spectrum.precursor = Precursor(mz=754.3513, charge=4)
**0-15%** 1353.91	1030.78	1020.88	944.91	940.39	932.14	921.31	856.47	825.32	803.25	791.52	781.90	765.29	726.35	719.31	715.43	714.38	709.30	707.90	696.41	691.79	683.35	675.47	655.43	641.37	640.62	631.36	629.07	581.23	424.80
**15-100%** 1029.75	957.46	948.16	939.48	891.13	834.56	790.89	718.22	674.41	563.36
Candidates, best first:
1. T[-18.0106]PQNSADC[+57.0215]TYNLSSTLTLTSTQYNSHK	long shot
2. TPQNS[-18.0106]ADC[+57.0215]TYNLSSTLTLTSTQYNSHK	long shot
3. TPQNSADC[+57.0215]T[-18.0106]YNLSSTLTLTSTQYNSHK	long shot
Localization is not certain.
Measured neutral mass: 3013.376 Da
Matched peaks (first sequence): y15 2+ at 834.56, y17 2+ at 948.16, b12 2+ at 674.41, y16 2+ at 891.13, b9 at 957.46, y14 2+ at 790.89, b6-H2O at 563.36, y18 2+ at 1029.75, b13 2+ at 718.22, b8 at 856.47, y11 2+ at 640.62, y24 2+ at 1353.91, b6 at 581.23, y14-H2O 2+ at 781.90, b7 at 696.41

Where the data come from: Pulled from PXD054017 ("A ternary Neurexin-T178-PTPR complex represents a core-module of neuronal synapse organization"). Species in the dataset: Mus musculus and Rattus norvegicus. Experimental condition: material: brain membrane fraction; treatment: affinity purification with anti-NRX1-3; method: Orbitrap Elite, CID top10. Protein digestion was performed with trypsin. The fragment scans are low resolution (about ±0.5 m/z).